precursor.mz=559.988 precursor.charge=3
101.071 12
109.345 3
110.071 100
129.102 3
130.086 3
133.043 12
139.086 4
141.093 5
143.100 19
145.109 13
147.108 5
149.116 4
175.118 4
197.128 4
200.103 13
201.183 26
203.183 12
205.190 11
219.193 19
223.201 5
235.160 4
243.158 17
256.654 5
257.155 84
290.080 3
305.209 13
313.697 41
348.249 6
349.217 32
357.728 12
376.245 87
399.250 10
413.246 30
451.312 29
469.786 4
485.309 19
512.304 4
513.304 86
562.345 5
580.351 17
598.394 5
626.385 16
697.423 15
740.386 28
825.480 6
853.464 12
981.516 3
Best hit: [iTRAQ8plex]-AHIAQLC[Carbamidomethyl]EK[iTRAQ8plex] - 0.99
Calculated monoisotopic mass: 1676.9493 Da | Order not fixed by the main ion series: none
Fragment ions: 101.071 (Q immonium), 110.071 (H immonium), 133.043 (C(cam) immonium), 200.103 (internal AQ), 257.155 (b2²⁺), 305.209 (intact tag), 313.697 (b3²⁺), 348.249 (a1), 349.217 (b4²⁺), 376.245 (b1), 413.246 (b5²⁺), 451.312 (y1), 469.786 (b6²⁺), 485.309 (a2), 513.304 (b2), 562.345 (y2-H2O), 580.351 (y2), 598.394 (a3), 626.385 (b3), 697.423 (b4), 740.386 (y3), 825.480 (b5), 853.464 (y4), 981.516 (y5)

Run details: Enzymatic digestion was performed using trypsin. Acquisition was done on Q Exactive.